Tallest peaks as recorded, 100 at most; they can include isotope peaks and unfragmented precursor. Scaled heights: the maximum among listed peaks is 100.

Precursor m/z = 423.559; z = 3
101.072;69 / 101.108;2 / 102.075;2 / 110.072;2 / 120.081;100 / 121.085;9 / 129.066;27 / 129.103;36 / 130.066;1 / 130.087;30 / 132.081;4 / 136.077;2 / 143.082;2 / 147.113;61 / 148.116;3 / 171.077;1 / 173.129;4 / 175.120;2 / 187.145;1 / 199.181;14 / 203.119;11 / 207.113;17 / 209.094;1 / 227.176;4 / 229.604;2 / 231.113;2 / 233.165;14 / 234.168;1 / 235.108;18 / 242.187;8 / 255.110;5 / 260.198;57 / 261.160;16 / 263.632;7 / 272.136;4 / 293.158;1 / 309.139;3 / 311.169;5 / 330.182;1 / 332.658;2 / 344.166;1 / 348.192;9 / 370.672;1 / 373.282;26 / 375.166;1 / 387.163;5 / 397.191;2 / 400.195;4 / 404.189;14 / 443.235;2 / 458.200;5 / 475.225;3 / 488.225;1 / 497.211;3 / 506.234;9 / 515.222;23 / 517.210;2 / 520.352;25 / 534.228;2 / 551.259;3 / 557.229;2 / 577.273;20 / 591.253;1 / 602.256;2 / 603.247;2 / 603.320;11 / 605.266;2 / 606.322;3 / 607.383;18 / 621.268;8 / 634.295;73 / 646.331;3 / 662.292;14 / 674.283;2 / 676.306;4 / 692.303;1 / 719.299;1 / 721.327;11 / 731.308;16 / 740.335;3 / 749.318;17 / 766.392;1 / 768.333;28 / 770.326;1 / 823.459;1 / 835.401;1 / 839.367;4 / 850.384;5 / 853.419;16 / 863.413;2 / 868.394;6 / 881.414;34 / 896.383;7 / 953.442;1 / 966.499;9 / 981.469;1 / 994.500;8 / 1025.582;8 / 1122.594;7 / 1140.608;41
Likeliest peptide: GADRDFSFIIK
Chance of being right: 99%
Also possible: none in contention
Intensity explained: 75%
Cleavages seen: 10 of 10
Order not shown by the fragments: none
Peak labels:
- a_2, 101.072
- imm. K, 101.108
- a_2 isotope, 102.075
- imm. F, 120.081
- imm. F isotope, 121.085
- b_2, 129.066
- y_1-H2O, 129.103
- y_1-NH3, 130.087
- y_1, 147.113
- y_1 isotope, 148.116
- y_3²⁺, 187.145
- int. II-CO, 199.181
- int. FS-CO, 207.113
- int. II, 227.176
- int. FI-CO, 233.165
- int. FI-CO isotope, 234.168
- int. FS, 235.108
- y_2-H2O, 242.187
- y_2, 260.198
- int. FI, 261.160
- int. DR, 272.136
- int. SFI-H2O, 330.182
- int. SFI, 348.192
- y_3, 373.282
- b_7²⁺, 375.166
- int. DRD, 387.163
- b_4, 400.195
- int. ADRD, 458.200
- b_5-H2O, 497.211
- int. RDFS, 506.234
- b_5, 515.222
- y_4, 520.352
- y_10²⁺, 606.322
- y_5, 607.383
- a_6, 634.295
- b_6, 662.292
- a_7, 721.327
- b_7-H2O, 731.308
- b_7, 749.318
- y_8, 1025.582
- y_9-H2O, 1122.594
- y_9, 1140.608

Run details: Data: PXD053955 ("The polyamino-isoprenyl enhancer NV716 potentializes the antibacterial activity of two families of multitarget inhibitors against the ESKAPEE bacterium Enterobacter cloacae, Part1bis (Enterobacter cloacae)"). Taxonomy: Enterobacter cloacae. Sample details: strain: ATCC 23355; material: cell lysate; extract: streptavidin enrichment of click-labelled proteins. The peptides come from proteins digested with trypsin. Spectra were acquired on Q Exactive Plus. Fragment m/z values are singly charged equivalents where a charge could be assigned, and as recorded otherwise.